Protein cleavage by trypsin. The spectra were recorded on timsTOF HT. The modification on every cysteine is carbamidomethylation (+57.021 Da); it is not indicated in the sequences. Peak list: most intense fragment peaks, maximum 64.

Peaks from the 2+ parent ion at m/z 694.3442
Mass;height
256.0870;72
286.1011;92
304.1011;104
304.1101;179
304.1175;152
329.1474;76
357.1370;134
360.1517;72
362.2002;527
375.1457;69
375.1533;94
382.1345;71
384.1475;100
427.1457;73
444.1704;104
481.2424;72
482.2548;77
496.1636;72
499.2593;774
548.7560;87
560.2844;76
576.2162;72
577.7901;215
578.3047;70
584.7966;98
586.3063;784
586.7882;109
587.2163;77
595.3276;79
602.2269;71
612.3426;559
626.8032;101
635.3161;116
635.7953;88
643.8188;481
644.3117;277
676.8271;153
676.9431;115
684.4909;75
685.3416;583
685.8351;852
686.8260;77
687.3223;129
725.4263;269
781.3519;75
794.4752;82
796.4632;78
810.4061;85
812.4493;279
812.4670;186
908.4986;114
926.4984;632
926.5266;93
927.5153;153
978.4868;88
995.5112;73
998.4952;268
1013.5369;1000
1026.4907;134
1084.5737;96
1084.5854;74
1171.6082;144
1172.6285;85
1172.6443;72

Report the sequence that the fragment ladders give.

The precursor's neutral mass is 1386.674 Da, given m/z 694.3442 and charge 2+.

y series, read from the C-terminus, beginning at water plus a proton (19.018):
y? 362.2002: +343.1824 = residues left unassigned
y? 499.2593: +137.0591 = H
y? 612.3426: +113.0833 = L/I
y? 725.4263: +113.0837 = L/I
y? 812.4670: +87.0407 = S
y? 926.4984: +114.0314 = N
y? 1013.5369: +87.0385 = S
y? 1084.5737: +71.0368 = A
y? 1171.6082: +87.0345 = S
Taking the last y ion from MH+ leaves 216.07 = perhaps D + T, or E + S (order unknown)

b ions in order from the N-terminus, measured from a proton (1.007):
b? 304.1175: +303.1102 = residues left unassigned
b? 375.1533: +71.0358 = A
b? 576.2162: +201.0629 = perhaps N + S (order unknown)
b? 1026.4907: +450.2745 = residues left unassigned
Between the last b ion and the whole peptide (MH+ - H2O): 343.18 = residues left unassigned

From these steps alone: {216.07}SASNSLLH{343.1824}. Leu and Ile weigh the same, so both are written L.

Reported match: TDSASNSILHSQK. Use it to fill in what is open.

216.07 Da is TD, whose residues add up to 216.075.
343.1824 Da is SQK, whose residues add up to 343.186.
Its calculated mass is 1386.674 Da, and the precursor gives 1386.674.

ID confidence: near certain, 99%
Ions assigned:
286.1011: b3-H2O
304.1175: b3
357.1370: b4-H2O
360.1517: int(SASN)
362.2002: y3
375.1533: b4
444.1704: b5-H2O
481.2424: y4-H2O
499.2593: y4
548.7560: b11-NH3++
576.2162: b6
577.7901: y11-NH3++
586.3063: y11++
595.3276: y5-NH3
612.3426: y5
635.3161: y12-NH3++
643.8188: y12++
685.3416: parent-H2O++
685.8351: parent-NH3++
725.4263: y6
812.4670: y7
908.4986: y8-H2O
926.4984: y8
995.5112: y9-H2O
998.4952: a10
1013.5369: y9
1026.4907: b10
1084.5737: y10
1171.6082: y11